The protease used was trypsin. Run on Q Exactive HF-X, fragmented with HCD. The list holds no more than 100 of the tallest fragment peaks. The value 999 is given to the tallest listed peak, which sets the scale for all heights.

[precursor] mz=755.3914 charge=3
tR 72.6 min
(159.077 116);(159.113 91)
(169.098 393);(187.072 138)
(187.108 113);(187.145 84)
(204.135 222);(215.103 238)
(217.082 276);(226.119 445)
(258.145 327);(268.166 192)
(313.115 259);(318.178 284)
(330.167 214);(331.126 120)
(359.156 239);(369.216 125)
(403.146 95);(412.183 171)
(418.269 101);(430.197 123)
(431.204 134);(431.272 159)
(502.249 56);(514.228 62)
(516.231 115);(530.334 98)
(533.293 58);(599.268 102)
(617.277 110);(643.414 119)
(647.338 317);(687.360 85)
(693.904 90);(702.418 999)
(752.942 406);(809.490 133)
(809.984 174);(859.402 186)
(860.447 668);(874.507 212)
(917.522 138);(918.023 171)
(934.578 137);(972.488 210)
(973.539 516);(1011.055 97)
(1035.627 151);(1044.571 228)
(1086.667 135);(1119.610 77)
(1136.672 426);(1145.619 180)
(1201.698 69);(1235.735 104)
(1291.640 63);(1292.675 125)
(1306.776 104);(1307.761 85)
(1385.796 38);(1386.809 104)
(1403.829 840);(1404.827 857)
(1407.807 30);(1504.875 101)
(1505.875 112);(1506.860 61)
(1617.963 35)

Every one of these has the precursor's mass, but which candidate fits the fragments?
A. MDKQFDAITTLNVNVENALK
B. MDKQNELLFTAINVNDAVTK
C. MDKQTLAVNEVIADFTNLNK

B, i.e. MDKQNELLFTAINVNDAVTK.

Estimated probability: 0.99
Annotation:
258.145  y5-H2O²⁺
418.269  y4
430.197  b7²⁺
533.293  y5
599.268  b5-H2O
617.277  b5
647.338  y6
859.402  b7
860.447  y8
972.488  b8
973.539  y9
1044.571  y10
1145.619  y11
1291.640  b11
1292.675  y12